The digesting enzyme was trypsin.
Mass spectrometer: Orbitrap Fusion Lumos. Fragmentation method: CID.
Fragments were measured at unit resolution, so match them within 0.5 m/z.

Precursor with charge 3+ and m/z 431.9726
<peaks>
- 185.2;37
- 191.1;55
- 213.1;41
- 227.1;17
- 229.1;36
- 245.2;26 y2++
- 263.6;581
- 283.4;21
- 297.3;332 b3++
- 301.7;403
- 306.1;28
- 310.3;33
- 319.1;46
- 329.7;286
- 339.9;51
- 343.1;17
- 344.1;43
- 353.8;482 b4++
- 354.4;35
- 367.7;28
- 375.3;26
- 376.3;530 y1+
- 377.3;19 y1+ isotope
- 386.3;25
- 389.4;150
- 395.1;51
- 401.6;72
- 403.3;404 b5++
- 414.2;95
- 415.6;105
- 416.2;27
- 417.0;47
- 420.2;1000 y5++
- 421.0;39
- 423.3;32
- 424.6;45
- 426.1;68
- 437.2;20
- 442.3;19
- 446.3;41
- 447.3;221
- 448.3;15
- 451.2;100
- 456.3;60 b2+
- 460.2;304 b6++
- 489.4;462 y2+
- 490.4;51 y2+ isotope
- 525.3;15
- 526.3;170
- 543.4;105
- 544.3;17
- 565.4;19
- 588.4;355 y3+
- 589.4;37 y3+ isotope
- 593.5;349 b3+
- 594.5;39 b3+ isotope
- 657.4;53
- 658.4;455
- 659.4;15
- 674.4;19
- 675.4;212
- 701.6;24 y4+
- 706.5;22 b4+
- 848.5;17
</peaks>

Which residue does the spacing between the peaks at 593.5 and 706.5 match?
The gap comes to 113.0. The residue that fits is leucine or isoleucine (L/I), residue mass 113.1.

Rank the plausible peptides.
{"[+229.1629]-ILHIVIK[+229.1629]": 0.99}